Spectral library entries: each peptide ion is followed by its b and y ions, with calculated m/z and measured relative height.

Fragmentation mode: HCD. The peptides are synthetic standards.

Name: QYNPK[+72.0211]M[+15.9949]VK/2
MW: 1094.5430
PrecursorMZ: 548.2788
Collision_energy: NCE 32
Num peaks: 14
147.113 44 y1
246.181 11 y2
292.129 18 b2
345.696 77 y5^2
393.217 27 y3
402.718 4 y6^2
406.172 12 b3
425.692 1 b6^2
475.226 1 b7^2
593.333 13 y4
690.385 100 y5
804.428 47 y6
949.445 2 b7
967.492 11 y7

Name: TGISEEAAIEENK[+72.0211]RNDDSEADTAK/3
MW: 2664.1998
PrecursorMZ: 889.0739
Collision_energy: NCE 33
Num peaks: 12
147.113 46 y1
159.076 21 b2
272.160 15 b3
319.198 32 y3
505.262 17 y5
836.363 24 y8
953.935 24 y16^2
989.453 32 y17^2
1024.972 46 y18^2
1089.493 47 y19^2
1174.012 40 b21^2
1197.531 100 y21^2

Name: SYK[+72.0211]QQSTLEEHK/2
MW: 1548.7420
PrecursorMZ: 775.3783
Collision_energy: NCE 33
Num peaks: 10
147.113 63 y1
284.172 52 y2
413.214 31 y3
451.219 100 b3
542.257 23 y4
756.389 32 y6
843.421 84 y7
971.479 50 y8
1099.538 59 y9
1299.654 44 y10